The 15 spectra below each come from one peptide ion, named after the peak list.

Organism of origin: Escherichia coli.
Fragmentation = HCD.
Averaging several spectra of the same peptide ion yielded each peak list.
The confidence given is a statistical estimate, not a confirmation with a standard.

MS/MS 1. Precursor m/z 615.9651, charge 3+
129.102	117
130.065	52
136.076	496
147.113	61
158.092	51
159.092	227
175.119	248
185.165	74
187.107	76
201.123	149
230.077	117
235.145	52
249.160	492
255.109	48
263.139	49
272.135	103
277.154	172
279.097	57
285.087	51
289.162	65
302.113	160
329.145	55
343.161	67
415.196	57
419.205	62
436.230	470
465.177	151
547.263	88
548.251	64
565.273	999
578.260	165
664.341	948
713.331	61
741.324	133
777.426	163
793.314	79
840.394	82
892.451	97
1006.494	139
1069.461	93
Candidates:
1. YIWDYVNDLVEFNR (very strong, 99%)
Assigned peaks: imm(Y) (136.076) | y1-NH3 (158.092) | imm(W) (159.092) | y1 (175.119) | internal ND (230.077) | internal YV-CO (235.145) | a2 (249.160) | internal YV (263.139) | y2-NH3 (272.135) | b2 (277.154) | internal DY (279.097) | y2 (289.162) | internal WD (302.113) | internal VND (329.145) | internal NDL (343.161) | internal IWD (415.196) | y3-NH3 (419.205) | y3 (436.230) | internal WDY (465.177) | y4-H2O (547.263) | y4-NH3 (548.251) | y4 (565.273) | b4 (578.260) | y5 (664.341) | a5 (713.331) | b5 (741.324) | y6 (777.426) | b6 (840.394) | y7 (892.451) | y8 (1006.494) | b8 (1069.461)

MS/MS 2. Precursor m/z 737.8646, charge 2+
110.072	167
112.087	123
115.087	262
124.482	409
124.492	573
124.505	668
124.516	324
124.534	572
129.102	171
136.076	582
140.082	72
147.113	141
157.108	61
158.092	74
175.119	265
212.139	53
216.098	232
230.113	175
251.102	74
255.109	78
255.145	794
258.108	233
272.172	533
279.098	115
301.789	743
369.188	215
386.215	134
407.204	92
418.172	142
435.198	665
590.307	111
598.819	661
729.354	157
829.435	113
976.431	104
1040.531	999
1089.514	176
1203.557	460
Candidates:
1. YDRPNGC(+57.02)LLNPR (very strong, 99%)
Assigned peaks: imm(R-NH3) (112.087) | imm(Y) (136.076) | y1-H2O (157.108) | y1-NH3 (158.092) | y1 (175.119) | a2 (251.102) | y2-NH3 (255.145) | y2 (272.172) | b2 (279.098) | y3-NH3 (369.188) | y3 (386.215) | a3 (407.204) | b3-NH3 (418.172) | b3 (435.198) | y10-NH3^2 (590.307) | y10^2 (598.819) | prec-NH3^2 (729.354) | y7 (829.435) | b8 (976.431) | y9 (1040.531) | b9 (1089.514) | b10 (1203.557)

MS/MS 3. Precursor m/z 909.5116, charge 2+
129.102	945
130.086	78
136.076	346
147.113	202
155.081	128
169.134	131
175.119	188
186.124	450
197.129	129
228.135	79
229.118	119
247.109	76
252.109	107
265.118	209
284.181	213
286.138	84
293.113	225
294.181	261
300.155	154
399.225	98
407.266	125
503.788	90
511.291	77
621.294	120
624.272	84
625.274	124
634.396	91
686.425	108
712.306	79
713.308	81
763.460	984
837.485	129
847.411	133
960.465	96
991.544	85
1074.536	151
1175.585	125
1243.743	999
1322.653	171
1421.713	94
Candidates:
1. YEPGKPGSGIVVNILFK (strong, 90%)
Assigned peaks: y1-H2O (129.102) | y1-NH3 (130.086) | imm(Y) (136.076) | y1 (147.113) | internal PG (155.081) | internal GK (186.124) | internal NI (228.135) | a2 (265.118) | b2 (293.113) | y2 (294.181) | y3 (407.266) | internal PGSGIV (511.291) | y5 (634.396) | y13^2 (686.425) | y15^2 (763.460) | y12 (1243.743)

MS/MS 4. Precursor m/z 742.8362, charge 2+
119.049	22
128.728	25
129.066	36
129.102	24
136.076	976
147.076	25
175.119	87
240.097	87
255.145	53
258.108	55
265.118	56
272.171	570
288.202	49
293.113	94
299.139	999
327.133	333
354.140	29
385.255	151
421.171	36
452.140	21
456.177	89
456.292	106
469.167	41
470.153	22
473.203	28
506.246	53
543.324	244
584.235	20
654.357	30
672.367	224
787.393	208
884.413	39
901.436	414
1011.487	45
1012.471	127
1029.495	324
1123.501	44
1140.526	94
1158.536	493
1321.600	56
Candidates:
1. YYEQNDESALPR (very strong, 99%)
Assigned peaks: imm(Y) (136.076) | y1 (175.119) | internal EQ-H2O (240.097) | y2-NH3 (255.145) | internal EQ (258.108) | internal YE-CO (265.118) | y2 (272.171) | internal YE (293.113) | a2 (299.139) | b2 (327.133) | y3 (385.255) | internal YEQ (421.171) | b3 (456.177) | y4 (456.292) | y9-H2O^2 (506.246) | y5 (543.324) | b4 (584.235) | y6-H2O (654.357) | y6 (672.367) | y7 (787.393) | y8-NH3 (884.413) | y8 (901.436) | y9-H2O (1011.487) | y9-NH3 (1012.471) | y9 (1029.495) | y10-H2O (1140.526) | y10 (1158.536) | y11 (1321.600)

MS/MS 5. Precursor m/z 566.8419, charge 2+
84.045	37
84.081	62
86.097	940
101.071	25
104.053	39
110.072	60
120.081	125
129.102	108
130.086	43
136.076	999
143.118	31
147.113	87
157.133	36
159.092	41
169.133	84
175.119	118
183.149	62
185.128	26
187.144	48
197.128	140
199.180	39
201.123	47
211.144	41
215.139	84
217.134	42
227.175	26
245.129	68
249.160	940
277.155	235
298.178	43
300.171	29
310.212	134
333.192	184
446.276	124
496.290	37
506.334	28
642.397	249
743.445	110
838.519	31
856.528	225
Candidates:
1. YILTPVLWK (very strong, 99%)
Assigned peaks: imm(K-NH3) (84.081) | imm(L/I) (86.097) | y1-H2O (129.102) | y1-NH3 (130.086) | imm(Y) (136.076) | y1 (147.113) | imm(W) (159.092) | internal PV-CO (169.133) | internal LT-CO (187.144) | internal PV (197.128) | internal IL-CO (199.180) | internal LT (215.139) | internal IL (227.175) | a2 (249.160) | b2 (277.155) | internal TPV (298.178) | internal LW (300.171) | internal PVL (310.212) | y2 (333.192) | y3 (446.276) | internal PVLW (496.290) | y5 (642.397) | y6 (743.445) | y7-H2O (838.519) | y7 (856.528)

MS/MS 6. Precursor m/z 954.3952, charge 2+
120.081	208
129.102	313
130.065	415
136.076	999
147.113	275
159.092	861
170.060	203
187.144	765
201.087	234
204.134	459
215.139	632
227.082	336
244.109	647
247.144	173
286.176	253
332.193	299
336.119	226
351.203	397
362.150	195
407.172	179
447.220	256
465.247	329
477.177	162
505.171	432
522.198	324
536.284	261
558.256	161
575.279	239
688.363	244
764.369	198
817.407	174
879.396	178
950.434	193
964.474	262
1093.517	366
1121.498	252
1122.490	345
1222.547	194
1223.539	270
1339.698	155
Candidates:
1. WGYDYTGN(+0.98)ADNNANFGK (very strong, 99%)
Assigned peaks: imm(F) (120.081) | y1-H2O (129.102) | imm(Y) (136.076) | y1 (147.113) | imm(W) (159.092) | y2 (204.134) | b2 (244.109) | internal GYD (336.119) | y3 (351.203) | b3 (407.172) | y4 (465.247) | b4 (522.198) | y5 (536.284) | y7 (764.369) | y8 (879.396) | y9 (950.434) | y11 (1122.490) | y12 (1223.539)

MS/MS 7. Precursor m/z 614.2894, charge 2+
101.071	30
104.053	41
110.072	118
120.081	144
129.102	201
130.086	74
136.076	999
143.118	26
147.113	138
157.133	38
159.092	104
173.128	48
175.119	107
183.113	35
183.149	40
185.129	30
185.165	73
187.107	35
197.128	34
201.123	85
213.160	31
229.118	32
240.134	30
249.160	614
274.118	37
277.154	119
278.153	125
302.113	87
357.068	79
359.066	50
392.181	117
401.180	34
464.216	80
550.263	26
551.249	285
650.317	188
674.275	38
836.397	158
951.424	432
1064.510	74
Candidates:
1. YLDWVSGEMK (very strong, 99%)
Assigned peaks: imm(M) (104.053) | y1-H2O (129.102) | y1-NH3 (130.086) | imm(Y) (136.076) | y1 (147.113) | imm(W) (159.092) | internal VS (187.107) | internal LD-CO (201.123) | internal LD (229.118) | a2 (249.160) | internal DW-CO (274.118) | b2 (277.154) | y2 (278.153) | internal DW (302.113) | b3 (392.181) | internal DWV (401.180) | y4 (464.216) | y5 (551.249) | y6 (650.317) | y7 (836.397) | y8 (951.424) | y9 (1064.510)

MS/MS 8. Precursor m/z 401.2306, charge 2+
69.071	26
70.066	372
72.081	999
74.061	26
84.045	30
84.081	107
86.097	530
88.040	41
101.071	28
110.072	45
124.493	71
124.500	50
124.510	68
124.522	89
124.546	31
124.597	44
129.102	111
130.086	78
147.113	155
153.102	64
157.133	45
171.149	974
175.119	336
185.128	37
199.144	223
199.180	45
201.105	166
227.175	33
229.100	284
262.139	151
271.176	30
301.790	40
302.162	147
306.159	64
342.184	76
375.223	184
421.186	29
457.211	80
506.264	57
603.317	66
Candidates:
1. VVPMLDK (very strong, 99%)
Assigned peaks: imm(P) (70.066) | imm(V) (72.081) | imm(K-NH3) (84.081) | imm(L/I) (86.097) | imm(D) (88.040) | y1-H2O (129.102) | y1-NH3 (130.086) | y1 (147.113) | a2 (171.149) | b2 (199.144) | internal PM-CO (201.105) | internal PM (229.100) | y2 (262.139) | y5^2 (302.162) | internal PML (342.184) | y3 (375.223) | internal PMLD (457.211) | y4 (506.264) | y5 (603.317)

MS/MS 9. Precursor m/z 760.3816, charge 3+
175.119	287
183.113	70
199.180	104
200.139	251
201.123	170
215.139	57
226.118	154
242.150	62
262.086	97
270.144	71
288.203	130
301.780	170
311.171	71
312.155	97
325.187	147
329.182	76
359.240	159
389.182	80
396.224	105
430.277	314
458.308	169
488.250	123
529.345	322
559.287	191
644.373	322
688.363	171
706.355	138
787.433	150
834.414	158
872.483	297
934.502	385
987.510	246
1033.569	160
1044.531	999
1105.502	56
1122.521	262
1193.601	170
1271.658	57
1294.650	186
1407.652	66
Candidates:
1. YPQVAFQSSGGIGDIDDVAALR (very strong, 99%)
Assigned peaks: y1 (175.119) | internal PQ (226.118) | internal VAA (242.150) | y2 (288.203) | internal PQV (325.187) | y3 (359.240) | b3 (389.182) | internal PQVA (396.224) | y4 (430.277) | b4 (488.250) | y5 (529.345) | b5 (559.287) | y6 (644.373) | b6 (706.355) | b7 (834.414) | y8 (872.483) | y9 (987.510) | y10 (1044.531) | b11-NH3 (1105.502) | b11 (1122.521) | y13 (1271.658) | b14 (1407.652)

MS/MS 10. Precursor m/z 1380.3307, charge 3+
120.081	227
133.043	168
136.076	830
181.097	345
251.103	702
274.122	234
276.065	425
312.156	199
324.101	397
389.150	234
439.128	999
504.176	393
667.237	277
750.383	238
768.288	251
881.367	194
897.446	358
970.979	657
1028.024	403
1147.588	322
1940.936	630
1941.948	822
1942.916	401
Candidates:
1. YC(+57.02)DLDTLLQESDFVC(+57.02)LILPLTDETHHLFGAEQFAK (strong, 90%)
Assigned peaks: imm(F) (120.081) | imm(C(cam)) (133.043) | imm(Y) (136.076) | internal C(+57.02)L (274.122) | internal C(+57.02)D (276.065) | b2 (324.101) | internal C(+57.02)DL (389.150) | b3 (439.128) | internal C(+57.02)DLD (504.176) | b5 (667.237) | y7 (750.383) | b6 (768.288) | b7 (881.367) | y8 (897.446) | y17^2 (970.979) | y10 (1147.588) | y17 (1940.936) | y17 M+1 (1941.948)

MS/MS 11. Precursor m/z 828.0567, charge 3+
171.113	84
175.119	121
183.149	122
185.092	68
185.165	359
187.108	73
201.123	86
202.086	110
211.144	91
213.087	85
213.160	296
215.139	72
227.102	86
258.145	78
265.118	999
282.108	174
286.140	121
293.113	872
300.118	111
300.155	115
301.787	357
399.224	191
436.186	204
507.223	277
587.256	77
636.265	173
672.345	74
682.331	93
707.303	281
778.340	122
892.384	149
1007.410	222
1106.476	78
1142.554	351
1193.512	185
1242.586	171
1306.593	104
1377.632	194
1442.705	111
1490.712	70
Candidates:
1. YELGTAYGHIALSVDNAAEAC(+57.02)EK (very strong, 99%)
Assigned peaks: internal LG (171.113) | internal SV (187.108) | internal LS (201.123) | y2-H2O (258.145) | a2 (265.118) | b2 (293.113) | internal ELG (300.155) | y3 (436.186) | y4 (507.223) | y5 (636.265) | y6 (707.303) | y7 (778.340) | y8 (892.384) | y9 (1007.410) | y10 (1106.476) | y11 (1193.512) | y12 (1306.593) | y13 (1377.632) | y14 (1490.712)

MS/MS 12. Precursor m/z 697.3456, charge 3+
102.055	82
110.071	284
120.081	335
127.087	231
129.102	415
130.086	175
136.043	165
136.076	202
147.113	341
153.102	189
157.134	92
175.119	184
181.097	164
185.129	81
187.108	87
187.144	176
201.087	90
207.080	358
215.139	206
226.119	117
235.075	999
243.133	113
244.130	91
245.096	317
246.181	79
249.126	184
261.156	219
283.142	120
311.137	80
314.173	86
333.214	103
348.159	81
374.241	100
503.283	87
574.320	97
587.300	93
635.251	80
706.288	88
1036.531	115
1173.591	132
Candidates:
1. AM(+31.99)IEAGAAAVHFEDQLASVK (strong, 90%)
Assigned peaks: imm(E) (102.055) | imm(H) (110.071) | imm(F) (120.081) | y1-H2O (129.102) | y1-NH3 (130.086) | y1 (147.113) | internal LA-CO (157.134) | internal LA (185.129) | internal SV (187.108) | internal EA (201.087) | a2 (207.080) | internal IE-CO (215.139) | b2 (235.075) | internal IE (243.133) | y2 (246.181) | internal IEA (314.173) | y3 (333.214) | b3 (348.159) | y10^2 (587.300) | y9 (1036.531) | y10 (1173.591)

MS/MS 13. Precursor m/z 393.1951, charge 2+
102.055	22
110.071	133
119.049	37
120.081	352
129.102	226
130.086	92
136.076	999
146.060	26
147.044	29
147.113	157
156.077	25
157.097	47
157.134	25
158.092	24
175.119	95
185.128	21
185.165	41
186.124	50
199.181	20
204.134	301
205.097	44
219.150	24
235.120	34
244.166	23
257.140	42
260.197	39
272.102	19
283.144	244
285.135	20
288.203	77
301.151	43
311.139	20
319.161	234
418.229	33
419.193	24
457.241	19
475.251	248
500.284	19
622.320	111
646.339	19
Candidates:
1. YFGVDGK (very strong, 99%)
Assigned peaks: imm(F) (120.081) | y1-H2O (129.102) | y1-NH3 (130.086) | imm(Y) (136.076) | y1 (147.113) | internal GV (157.097) | y2-H2O (186.124) | y2 (204.134) | internal FG (205.097) | a2 (283.144) | y3-H2O (301.151) | b2 (311.139) | y3 (319.161) | y4 (418.229) | internal FGVD (419.193) | y5-H2O (457.241) | y5 (475.251) | y6 (622.320)

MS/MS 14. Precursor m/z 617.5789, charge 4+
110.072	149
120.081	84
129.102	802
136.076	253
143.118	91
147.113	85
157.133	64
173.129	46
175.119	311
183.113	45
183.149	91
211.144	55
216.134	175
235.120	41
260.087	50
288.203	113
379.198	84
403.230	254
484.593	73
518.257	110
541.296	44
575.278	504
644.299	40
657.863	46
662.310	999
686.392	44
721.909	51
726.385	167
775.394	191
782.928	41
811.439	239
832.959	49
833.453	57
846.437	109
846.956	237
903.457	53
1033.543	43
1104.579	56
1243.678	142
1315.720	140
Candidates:
1. YSKPISGKPHAVADLGALSGDLDR (strong, 90%)
Assigned peaks: imm(H) (110.072) | imm(Y) (136.076) | y1 (175.119) | internal PI-CO (183.149) | internal PI (211.144) | internal SK (216.134) | internal PH (235.120) | internal SGD (260.087) | b3 (379.198) | y3 (403.230) | b14^3 (484.593) | y4 (518.257) | b16^3 (541.296) | y5 (575.278) | y6-H2O (644.299) | y6 (662.310) | b14^2 (726.385) | y7 (775.394) | b15^2 (782.928) | b16^2 (811.439) | y8 (846.437) | b17^2 (846.956) | y9 (903.457)

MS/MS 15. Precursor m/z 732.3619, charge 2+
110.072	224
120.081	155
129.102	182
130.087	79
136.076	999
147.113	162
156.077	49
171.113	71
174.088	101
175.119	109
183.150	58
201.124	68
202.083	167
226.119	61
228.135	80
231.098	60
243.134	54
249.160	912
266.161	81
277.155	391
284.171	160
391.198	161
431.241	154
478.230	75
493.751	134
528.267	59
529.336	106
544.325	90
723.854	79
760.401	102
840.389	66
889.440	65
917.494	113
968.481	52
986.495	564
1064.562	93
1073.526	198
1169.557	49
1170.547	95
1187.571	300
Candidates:
1. YLNSPETDIFHK (very strong, 99%)
Assigned peaks: imm(H) (110.072) | imm(F) (120.081) | y1-H2O (129.102) | y1-NH3 (130.087) | imm(Y) (136.076) | y1 (147.113) | internal NS-CO (174.088) | internal NS (202.083) | internal LN (228.135) | internal ET (231.098) | a2 (249.160) | y2-H2O (266.161) | b2 (277.155) | y2 (284.171) | b3 (391.198) | y3 (431.241) | b4 (478.230) | y8^2 (493.751) | y9-H2O^2 (528.267) | y4 (544.325) | prec-NH3^2 (723.854) | y6 (760.401) | y7 (889.440) | y8-H2O (968.481) | y8 (986.495) | y9 (1073.526) | y10-H2O (1169.557) | y10-NH3 (1170.547) | y10 (1187.571)